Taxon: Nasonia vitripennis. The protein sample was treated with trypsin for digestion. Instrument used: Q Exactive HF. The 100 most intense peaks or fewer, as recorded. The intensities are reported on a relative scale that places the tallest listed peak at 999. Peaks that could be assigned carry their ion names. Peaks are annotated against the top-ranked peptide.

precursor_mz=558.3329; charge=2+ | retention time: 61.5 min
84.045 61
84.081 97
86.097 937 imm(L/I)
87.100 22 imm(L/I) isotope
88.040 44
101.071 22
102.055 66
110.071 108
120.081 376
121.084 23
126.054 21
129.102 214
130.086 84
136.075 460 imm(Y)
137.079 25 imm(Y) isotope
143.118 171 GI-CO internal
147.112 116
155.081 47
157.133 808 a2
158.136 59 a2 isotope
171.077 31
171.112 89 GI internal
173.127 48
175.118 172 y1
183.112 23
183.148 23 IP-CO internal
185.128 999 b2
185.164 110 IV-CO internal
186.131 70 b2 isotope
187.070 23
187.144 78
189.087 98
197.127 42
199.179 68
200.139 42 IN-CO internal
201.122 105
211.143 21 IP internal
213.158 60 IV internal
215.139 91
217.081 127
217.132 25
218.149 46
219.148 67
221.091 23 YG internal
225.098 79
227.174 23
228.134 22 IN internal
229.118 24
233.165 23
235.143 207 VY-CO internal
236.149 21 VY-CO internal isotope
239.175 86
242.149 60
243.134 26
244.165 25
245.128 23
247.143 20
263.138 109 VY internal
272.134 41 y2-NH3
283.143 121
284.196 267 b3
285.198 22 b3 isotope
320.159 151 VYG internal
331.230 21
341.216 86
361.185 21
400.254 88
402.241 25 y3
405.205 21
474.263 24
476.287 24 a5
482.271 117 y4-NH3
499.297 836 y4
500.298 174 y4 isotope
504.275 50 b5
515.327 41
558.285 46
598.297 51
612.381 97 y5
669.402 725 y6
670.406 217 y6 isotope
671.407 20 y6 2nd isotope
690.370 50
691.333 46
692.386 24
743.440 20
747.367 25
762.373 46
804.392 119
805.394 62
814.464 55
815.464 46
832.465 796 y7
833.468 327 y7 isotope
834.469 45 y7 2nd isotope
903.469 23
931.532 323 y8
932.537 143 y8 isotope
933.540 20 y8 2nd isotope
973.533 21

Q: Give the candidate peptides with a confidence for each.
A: AIVYGIPINR
ID confidence: almost certain
Alternative assignments: none close